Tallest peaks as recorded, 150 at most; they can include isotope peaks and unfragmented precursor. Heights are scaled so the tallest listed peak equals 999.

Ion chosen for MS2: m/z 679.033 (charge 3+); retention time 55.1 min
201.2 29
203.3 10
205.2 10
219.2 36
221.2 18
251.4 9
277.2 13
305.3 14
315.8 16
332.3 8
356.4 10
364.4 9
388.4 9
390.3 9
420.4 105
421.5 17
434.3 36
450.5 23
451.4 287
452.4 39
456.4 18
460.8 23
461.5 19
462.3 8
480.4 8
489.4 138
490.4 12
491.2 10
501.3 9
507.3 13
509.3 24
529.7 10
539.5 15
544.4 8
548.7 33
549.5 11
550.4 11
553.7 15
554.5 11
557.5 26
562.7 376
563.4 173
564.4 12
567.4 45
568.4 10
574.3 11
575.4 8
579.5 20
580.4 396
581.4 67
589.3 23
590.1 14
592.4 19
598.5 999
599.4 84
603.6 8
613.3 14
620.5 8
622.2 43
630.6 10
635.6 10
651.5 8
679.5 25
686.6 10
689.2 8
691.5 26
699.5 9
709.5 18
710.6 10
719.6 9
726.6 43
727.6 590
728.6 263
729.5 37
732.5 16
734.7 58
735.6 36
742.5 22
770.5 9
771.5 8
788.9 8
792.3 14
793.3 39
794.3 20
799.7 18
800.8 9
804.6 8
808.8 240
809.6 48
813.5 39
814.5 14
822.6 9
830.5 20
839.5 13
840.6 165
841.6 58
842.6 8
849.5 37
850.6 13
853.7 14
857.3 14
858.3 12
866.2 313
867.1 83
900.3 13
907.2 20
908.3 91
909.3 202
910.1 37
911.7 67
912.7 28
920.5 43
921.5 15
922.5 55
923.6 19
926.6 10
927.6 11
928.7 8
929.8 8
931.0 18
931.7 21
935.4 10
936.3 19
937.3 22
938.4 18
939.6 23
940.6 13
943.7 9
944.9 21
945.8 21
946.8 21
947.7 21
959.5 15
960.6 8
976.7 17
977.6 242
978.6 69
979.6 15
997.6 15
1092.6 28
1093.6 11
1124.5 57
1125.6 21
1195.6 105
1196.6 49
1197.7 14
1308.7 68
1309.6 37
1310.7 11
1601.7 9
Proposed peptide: [iTRAQ8plex]-ESAAADAGFALFEK[iTRAQ8plex]
Confidence in the match: 99%
PTMs: an iTRAQ 8-plex tag on the N-terminus and an iTRAQ 8-plex tag on K14; Theoretical neutral mass: 2034.0883 Da; Bonds covered: 8 of 13; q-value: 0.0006; Source protein: RNA-binding protein 5 (Rbm5, B2GV05); Residues whose order the peaks leave open: E1-D6
Peaks accounted for: [(451.4, "y1"), (452.4, "y1 iso1"), (460.8, "b7^2"), (489.4, "b8^2"), (562.7, "b9^2"), (580.4, "y2"), (581.4, "y2 iso1"), (598.5, "b10^2"), (727.6, "y3"), (840.6, "y4"), (841.6, "y4 iso1"), (849.5, "b6"), (850.6, "b6 iso1"), (911.7, "y5"), (912.7, "y5 iso1"), (920.5, "b7"), (921.5, "b7 iso1"), (977.6, "b8"), (978.6, "b8 iso1"), (1124.5, "b9"), (1125.6, "b9 iso1"), (1195.6, "b10"), (1196.6, "b10 iso1"), (1308.7, "b11"), (1309.6, "b11 iso1")]

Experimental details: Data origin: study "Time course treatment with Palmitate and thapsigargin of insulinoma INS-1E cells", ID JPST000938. Sample species: Rattus rattus. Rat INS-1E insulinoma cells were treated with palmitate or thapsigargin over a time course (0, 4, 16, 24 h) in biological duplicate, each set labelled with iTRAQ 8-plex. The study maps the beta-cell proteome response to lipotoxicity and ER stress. Sample conditions: material: INS-1E insulinoma cells; strain: INS-1E. The protease here was trypsin. Fragment spectra were generated by CID and measured on LTQ Orbitrap Velos. Fragments were measured at unit resolution, so match them within 0.5 m/z.